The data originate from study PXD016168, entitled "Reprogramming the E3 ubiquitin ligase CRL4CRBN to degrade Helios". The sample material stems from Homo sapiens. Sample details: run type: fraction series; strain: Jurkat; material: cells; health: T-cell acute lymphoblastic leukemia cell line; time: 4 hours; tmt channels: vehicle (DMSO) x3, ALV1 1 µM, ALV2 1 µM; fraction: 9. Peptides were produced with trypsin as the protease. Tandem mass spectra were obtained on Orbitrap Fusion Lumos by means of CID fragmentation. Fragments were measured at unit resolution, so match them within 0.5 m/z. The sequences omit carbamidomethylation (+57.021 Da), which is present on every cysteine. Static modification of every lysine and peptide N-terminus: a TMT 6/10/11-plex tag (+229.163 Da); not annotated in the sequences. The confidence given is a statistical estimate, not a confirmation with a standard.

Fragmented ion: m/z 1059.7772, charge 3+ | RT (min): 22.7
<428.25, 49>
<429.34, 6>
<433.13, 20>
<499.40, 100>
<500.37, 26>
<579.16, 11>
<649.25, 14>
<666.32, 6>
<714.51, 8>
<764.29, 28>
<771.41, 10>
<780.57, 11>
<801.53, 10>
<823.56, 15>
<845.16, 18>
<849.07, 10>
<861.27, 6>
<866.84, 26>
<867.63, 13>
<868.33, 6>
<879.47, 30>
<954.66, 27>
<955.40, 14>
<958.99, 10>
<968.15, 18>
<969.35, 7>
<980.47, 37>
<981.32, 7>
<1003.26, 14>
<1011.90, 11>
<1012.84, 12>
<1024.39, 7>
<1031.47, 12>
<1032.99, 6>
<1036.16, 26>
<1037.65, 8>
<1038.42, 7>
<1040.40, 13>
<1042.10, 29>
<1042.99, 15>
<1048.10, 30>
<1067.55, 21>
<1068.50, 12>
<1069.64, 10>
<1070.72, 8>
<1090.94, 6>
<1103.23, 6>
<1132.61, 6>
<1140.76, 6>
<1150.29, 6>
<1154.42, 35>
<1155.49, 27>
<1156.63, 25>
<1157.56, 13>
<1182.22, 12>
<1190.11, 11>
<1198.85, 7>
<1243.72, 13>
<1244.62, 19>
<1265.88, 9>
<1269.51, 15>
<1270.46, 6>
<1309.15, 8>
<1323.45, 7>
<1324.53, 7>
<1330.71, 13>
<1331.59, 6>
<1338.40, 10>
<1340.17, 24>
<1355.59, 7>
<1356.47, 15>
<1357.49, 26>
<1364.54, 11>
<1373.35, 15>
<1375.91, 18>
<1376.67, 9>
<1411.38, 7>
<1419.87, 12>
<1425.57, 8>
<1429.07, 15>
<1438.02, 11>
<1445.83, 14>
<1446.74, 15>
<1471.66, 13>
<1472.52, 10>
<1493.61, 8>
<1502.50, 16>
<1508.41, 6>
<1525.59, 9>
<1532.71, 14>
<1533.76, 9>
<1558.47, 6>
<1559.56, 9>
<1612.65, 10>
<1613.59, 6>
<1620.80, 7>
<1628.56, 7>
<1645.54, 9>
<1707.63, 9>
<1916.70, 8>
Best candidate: VVAPPSSSDSSSDSSSDSDSSTDDSEEER
Reliability: 0.99
PTMs: only the fixed ones; Molecular formula: C119[13C]4H194N33[15N]O64; Calculated monoisotopic mass: 3176.3076 Da; Error: +0.7 ppm; Cleavages seen: 21 of 28; From protein: Bromodomain-containing protein 4 (BRD4, O60885); Location: 479-507; Precursor neutral mass: 3176.310 Da; Stretches of unproven order: V1-V2, P4-S6, D9-S11, S25-E26
Fragment matches: 499.40: b3, 428.25: b2, 980.47: y8, 1154.42: y10, 879.47: y7, 764.29: y6, 1155.49: y10 isotope, 954.66: b8, 500.37: b3 isotope, 866.84: y16++, 1340.17: y26++, 1067.55: y9, 433.13: y3, 1375.91: y27++, 845.16: b16-H2O++, 968.15: y18++, 1502.50: b28++, 823.56: y15++, 1373.35: b26++, 1356.47: y12, 1269.51: y11, 955.40: b18++, 1532.71: b14, 649.25: y5, 1445.83: b13, 1471.66: y13, 1330.71: b12, 1243.72: b11, 1068.50: y9 isotope, 1012.84: b19++, 780.57: b6, 1438.02: b27++, 1472.52: y13 isotope, 801.53: b15-H2O++, 1645.54: y15, 1533.76: b14 isotope, 1628.56: y15-NH3, 981.32: y8 isotope, 429.34: b2 isotope, 1270.46: y11 isotope, 1331.59: b12 isotope, 861.27: y7-H2O, 1150.29: b22++, 1558.47: y14